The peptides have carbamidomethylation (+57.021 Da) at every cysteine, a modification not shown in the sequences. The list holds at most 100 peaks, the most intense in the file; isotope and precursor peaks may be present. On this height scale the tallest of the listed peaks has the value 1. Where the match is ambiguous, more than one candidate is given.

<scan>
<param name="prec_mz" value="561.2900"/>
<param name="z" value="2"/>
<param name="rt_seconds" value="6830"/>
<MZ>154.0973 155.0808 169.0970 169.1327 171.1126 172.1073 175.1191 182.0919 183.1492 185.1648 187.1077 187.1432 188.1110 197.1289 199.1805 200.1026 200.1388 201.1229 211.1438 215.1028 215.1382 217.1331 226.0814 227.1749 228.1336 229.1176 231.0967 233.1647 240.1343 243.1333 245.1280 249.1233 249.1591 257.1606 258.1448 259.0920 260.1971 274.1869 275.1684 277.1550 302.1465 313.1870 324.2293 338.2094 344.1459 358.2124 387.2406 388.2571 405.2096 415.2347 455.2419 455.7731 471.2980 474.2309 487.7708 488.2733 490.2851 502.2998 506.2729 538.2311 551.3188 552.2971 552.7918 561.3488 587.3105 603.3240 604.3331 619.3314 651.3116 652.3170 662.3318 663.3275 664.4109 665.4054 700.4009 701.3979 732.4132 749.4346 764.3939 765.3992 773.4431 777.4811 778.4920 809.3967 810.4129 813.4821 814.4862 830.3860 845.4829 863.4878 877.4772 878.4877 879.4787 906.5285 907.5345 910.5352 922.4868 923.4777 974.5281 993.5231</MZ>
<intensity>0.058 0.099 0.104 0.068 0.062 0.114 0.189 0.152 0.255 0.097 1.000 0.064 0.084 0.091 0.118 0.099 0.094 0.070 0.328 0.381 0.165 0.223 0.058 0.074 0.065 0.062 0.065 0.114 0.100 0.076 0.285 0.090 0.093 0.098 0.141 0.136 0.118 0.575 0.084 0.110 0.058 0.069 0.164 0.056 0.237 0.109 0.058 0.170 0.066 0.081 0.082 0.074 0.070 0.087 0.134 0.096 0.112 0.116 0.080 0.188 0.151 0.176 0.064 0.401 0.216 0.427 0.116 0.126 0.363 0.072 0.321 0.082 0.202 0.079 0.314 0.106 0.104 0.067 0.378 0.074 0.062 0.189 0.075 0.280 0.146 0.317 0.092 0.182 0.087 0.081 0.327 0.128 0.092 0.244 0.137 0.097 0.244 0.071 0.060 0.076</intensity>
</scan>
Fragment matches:
| m/z | ion |
|---|---|
| 175.1191 | y1 +R |
| 274.1869 | y2 +V |
| 502.2998 | y4 +ID |
| 662.3318 | y5 +C |
| 809.3967 | y6 +F |
| 405.2096 | y6(2+) |
| 922.4868 | y7 +L |
| 993.5231 | y8 +A |
| 200.1026 | b2 +QA |
| 313.1870 | b3 +L |
| 257.1606 | y2-NH3 |
| 182.0919 | b2-H2O |
| 830.3860 | b7-H2O |
| 172.1073 | a2 |
| 552.2971 | precursor-H2O(2+) |
Sequence: QALFCIDVR
Confidence: 0.99
Mods: only the fixed ones
Chemical formula: C49H80N14O14S
Theoretical neutral mass: 1120.5699 Da
Error: -4.0 ppm
Cleavages seen: 7 of 8
From protein: Probable inorganic carbon transporter subunit DabA (dabA, O67026)
Position in protein: 438-446
Precursor neutral mass: 1120.565 Da

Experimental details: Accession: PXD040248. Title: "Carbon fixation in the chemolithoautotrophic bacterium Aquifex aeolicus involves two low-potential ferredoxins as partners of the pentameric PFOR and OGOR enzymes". organism=Aquifex aeolicus. Sample details: strain: VF5; material: cells; medium: SME mineral medium with thiosulfate under H2/CO2; time: late exponential phase; extract: total protein extract (5% SDS), S-Trap digestion. Proteolytic enzyme: trypsin. Peptides were fragmented with HCD and the spectra were recorded on Q Exactive.